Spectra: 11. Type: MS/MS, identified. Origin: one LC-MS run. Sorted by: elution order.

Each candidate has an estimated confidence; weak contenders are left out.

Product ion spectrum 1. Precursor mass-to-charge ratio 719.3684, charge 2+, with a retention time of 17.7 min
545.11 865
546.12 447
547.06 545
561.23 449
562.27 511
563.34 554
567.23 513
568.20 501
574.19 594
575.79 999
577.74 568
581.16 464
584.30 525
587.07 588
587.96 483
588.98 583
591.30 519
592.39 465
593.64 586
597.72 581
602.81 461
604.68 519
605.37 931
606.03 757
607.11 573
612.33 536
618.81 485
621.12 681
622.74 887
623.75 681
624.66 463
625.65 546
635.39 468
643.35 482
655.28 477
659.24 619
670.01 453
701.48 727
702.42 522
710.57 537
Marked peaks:
ion	m/z
precursor-H2O 2+	710.57
Sequence: VEAEEKENHPKK, very likely
Theoretical neutral mass: 1436.7260 Da | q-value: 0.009

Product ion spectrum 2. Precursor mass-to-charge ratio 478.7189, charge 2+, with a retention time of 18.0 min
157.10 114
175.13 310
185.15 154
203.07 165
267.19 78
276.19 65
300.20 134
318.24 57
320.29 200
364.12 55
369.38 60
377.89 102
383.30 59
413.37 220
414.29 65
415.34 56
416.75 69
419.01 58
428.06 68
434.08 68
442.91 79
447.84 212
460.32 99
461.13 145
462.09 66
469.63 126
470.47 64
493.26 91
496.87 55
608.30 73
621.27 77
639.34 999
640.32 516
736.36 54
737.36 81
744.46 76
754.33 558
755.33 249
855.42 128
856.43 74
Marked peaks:
ion	m/z
y2	276.19
y3	413.37
y5	639.34
y5 2+	320.29
y6	754.33
y6 2+	377.89
y7	855.42
b2	203.07
b3	318.24
y5-H2O	621.27
y6-H2O	736.36
y6-NH3	737.36
b2-H2O	185.15
b3-H2O	300.20
a2	175.13
precursor-H2O 2+	469.63
y3 M+1	414.29
y5 M+1	640.32
y6 M+1	755.33
y7 M+1	856.43
Sequence: TTDPEHEK, near certain
Theoretical neutral mass: 955.4247 Da | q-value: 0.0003

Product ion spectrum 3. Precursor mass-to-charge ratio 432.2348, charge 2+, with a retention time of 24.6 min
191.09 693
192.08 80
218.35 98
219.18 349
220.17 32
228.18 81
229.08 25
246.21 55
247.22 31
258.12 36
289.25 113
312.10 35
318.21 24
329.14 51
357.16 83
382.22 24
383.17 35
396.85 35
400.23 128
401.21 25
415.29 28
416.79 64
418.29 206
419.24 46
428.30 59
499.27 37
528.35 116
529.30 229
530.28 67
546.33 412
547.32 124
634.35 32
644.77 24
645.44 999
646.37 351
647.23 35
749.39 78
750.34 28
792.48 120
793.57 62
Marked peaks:
ion	m/z
y2	218.35
y3	289.25
y4	418.29
y5	546.33
y6	645.44
y7	792.48
y7 2+	396.85
b2	219.18
b3	318.21
y4-H2O	400.23
y5-H2O	528.35
y5-NH3	529.30
b4-H2O	428.30
a2	191.09
y4 M+1	419.24
y5-NH3 M+1	530.28
y5 M+1	547.32
y7 M+1	793.57
Sequence: AFVQEAAK, near certain
Theoretical neutral mass: 862.4549 Da | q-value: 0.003

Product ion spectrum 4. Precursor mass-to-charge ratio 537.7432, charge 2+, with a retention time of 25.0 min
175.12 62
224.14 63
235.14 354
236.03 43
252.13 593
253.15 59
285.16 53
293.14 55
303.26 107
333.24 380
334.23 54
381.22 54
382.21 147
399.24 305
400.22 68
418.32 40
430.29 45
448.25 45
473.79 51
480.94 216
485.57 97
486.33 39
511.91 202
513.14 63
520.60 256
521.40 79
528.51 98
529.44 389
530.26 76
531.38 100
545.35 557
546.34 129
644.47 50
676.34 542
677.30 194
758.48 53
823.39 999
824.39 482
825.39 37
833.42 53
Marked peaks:
ion	m/z
y1	175.12
y3	333.24
y4	448.25
y5	545.35
y6	676.34
y7	823.39
y8 2+	480.94
b2	252.13
b3	399.24
b4	530.26
y4-H2O	430.29
b2-NH3	235.14
b3-H2O	381.22
b3-NH3	382.21
a2	224.14
b3 M+1	400.22
y5 M+1	546.34
y6 M+1	677.30
y7 M+1	824.39
Sequence: NHFMPDTGR, near certain
Theoretical neutral mass: 1073.4713 Da | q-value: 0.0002

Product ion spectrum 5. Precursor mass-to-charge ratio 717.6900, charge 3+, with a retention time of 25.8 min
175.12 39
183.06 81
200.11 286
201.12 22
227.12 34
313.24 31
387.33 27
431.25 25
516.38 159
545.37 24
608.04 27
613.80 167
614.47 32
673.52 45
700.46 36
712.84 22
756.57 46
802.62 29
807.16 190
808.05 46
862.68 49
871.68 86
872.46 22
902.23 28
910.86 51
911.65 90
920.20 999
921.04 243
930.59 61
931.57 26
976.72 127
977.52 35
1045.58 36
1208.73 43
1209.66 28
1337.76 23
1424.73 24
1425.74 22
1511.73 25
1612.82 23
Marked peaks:
ion	m/z
y1	175.12
y4	545.37
y5	673.52
y6	802.62
y7	930.59
y8	1045.58
y9	1208.73
y10	1337.76
y11	1424.73
y11 2+	712.84
y12	1511.73
y12 2+	756.57
y13	1612.82
y13 2+	807.16
y14 2+	871.68
y15 2+	920.20
y15 3+	613.80
y16 2+	976.72
b2	200.11
b3	313.24
y14-H2O 2+	862.68
y15-NH3 2+	911.65
b2-NH3	183.06
y7 M+1	931.57
y9 M+1	1209.66
y11 M+1	1425.74
Sequence: AQIPETSSEYDKEKLQER, near certain
Theoretical neutral mass: 2150.0491 Da | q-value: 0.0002

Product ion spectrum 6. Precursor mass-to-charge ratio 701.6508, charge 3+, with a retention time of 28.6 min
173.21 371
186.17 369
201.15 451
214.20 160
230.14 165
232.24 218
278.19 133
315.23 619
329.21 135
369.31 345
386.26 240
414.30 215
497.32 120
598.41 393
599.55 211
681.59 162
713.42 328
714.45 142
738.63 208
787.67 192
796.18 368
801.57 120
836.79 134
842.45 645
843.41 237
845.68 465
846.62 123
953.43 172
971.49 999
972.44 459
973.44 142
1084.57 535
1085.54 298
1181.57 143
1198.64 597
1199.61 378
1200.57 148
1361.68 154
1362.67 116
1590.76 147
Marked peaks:
ion	m/z
y2	232.24
y3	369.31
y4	497.32
y5	598.41
y6	713.42
y7	842.45
y8	971.49
y9	1084.57
y10	1198.64
y11	1361.68
y11 2+	681.59
y12 2+	738.63
y13	1590.76
y13 2+	796.18
y14 2+	845.68
b2	201.15
b3	315.23
b4	414.30
y2-H2O	214.20
y8-H2O	953.43
y10-NH3	1181.57
a2	173.21
a4	386.26
y7 M+1	843.41
y8 M+1	972.44
y9 M+1	1085.54
y10 M+1	1199.61
y11 M+1	1362.67
Sequence: AENVVDNYNLEEDTQHGR, near certain
Theoretical neutral mass: 2101.9301 Da | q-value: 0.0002

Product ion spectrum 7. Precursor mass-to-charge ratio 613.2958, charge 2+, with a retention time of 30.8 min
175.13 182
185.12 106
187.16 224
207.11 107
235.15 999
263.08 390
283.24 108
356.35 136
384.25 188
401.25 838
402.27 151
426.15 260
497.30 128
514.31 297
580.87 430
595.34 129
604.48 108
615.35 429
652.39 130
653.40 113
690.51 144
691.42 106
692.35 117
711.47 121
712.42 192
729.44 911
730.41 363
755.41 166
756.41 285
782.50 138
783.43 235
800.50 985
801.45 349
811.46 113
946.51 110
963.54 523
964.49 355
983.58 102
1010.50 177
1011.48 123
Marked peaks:
ion	m/z
y1	175.13
y3	401.25
y4	514.31
y5	615.35
y6	729.44
y7	800.50
y8	963.54
b2	263.08
b3	426.15
y3-NH3	384.25
y6-H2O	711.47
y6-H2O 2+	356.35
y7-H2O	782.50
y7-NH3	783.43
y8-NH3	946.51
a2	235.15
b4 or y4-NH3	497.30
b6 or y6-NH3	712.42
precursor-H2O 2+	604.48
y3 M+1	402.27
y6 M+1	730.41
y7 M+1	801.45
y8 M+1	964.49
Sequence: DFYANTIPER, near certain
Theoretical neutral mass: 1224.5775 Da | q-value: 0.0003

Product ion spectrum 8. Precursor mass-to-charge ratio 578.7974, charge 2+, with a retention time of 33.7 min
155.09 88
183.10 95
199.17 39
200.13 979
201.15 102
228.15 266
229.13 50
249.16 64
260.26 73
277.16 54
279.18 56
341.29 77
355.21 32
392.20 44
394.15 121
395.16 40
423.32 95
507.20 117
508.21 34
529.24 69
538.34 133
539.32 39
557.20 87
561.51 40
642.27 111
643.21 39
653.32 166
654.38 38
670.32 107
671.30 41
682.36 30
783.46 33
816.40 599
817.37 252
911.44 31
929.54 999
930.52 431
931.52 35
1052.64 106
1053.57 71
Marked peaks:
ion	m/z
y2	260.26
y3	423.32
y4	538.34
y5	653.32
y6	816.40
y7	929.54
b2	228.15
b3	341.29
y7-H2O	911.44
a2	200.13
y4 M+1	539.32
y5 M+1	654.38
y6 M+1	817.37
y7 M+1	930.52
Sequence: NIIYDDYLK, near certain
Theoretical neutral mass: 1155.5812 Da | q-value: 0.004

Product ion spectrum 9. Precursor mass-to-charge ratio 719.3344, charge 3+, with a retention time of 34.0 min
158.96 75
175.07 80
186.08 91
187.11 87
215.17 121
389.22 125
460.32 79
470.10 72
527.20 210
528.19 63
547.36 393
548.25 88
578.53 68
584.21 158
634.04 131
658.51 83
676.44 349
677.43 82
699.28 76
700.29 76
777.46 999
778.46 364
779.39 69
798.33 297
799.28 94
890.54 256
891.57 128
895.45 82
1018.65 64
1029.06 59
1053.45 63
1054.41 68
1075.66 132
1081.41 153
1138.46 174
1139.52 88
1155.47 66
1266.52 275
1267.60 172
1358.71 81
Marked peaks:
ion	m/z
y1	175.07
y4	460.32
y5	547.36
y6	676.44
y7	777.46
y8	890.54
y9	1018.65
y10	1075.66
y12	1358.71
y18 2+	1029.06
b2	215.17
b7	798.33
b8	895.45
b9	1081.41
b10	1138.46
b11	1266.52
b11 2+	634.04
a9	1053.45
y5 M+1	548.25
y6 M+1	677.43
y7 M+1	778.46
b7 M+1	799.28
y8 M+1	891.57
b10 M+1	1139.52
b11 M+1	1267.60
Sequence: VDSDEHDPWGQITESATIR, near certain
Theoretical neutral mass: 2154.9818 Da | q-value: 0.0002

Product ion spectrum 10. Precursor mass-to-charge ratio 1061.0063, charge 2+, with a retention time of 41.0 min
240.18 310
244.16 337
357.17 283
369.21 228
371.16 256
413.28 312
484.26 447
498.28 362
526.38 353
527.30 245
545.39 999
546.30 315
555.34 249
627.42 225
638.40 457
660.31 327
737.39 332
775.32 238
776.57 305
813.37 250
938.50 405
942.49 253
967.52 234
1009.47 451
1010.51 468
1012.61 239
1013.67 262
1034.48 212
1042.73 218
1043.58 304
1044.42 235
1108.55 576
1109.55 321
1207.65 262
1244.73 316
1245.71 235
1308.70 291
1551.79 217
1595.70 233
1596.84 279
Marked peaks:
ion	m/z
y5	545.39
y6	660.31
y7	775.32
y8	938.50
y9	1009.47
y10	1108.55
y11	1207.65
y12	1308.70
y15	1595.70
b4	413.28
b5	526.38
b6	627.42
b8	813.37
b10	1013.67
y5 M+1	546.30
y10 M+1	1109.55
y15 M+1	1596.84
Sequence: [Gln->pyro-Glu]-QFPGITDATVVAYDDPSDVK, near certain
Theoretical neutral mass: 2119.9950 Da | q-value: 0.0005

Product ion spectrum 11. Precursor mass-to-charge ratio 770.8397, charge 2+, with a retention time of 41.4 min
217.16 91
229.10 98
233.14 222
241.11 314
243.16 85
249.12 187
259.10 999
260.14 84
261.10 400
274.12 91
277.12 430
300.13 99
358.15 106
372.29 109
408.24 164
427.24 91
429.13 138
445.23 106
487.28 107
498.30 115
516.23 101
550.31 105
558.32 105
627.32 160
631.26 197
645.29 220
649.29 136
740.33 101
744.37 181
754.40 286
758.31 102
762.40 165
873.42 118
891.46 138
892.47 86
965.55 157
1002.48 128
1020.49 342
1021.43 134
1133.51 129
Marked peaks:
ion	m/z
y3	408.24
y7	892.47
b6	649.29
b7	762.40
b8	891.46
b9	1020.49
b10	1133.51
b2-H2O	259.10
b3-H2O	358.15
b4-H2O	445.23
b6-H2O	631.26
b7-H2O	744.37
b8-H2O	873.42
b9-H2O	1002.48
a2	249.12
y2 or b2	277.12
b9 M+1	1021.43
Sequence: EFVSEGLEEIMEE, near certain
Theoretical neutral mass: 1539.6651 Da | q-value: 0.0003

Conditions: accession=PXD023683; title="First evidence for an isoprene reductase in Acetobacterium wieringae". Sample conditions: organism: enrichment culture (Acetobacterium wieringae and Comamonas sp.); material: cells; medium: H2/bicarbonate minimal medium; treatment: isoprene; time: 10 days. Protein digestion was performed with trypsin. MS/MS on Orbitrap Fusion Lumos, fragmentation by HCD. Low-resolution MS/MS; allow 0.5 m/z on fragment masses.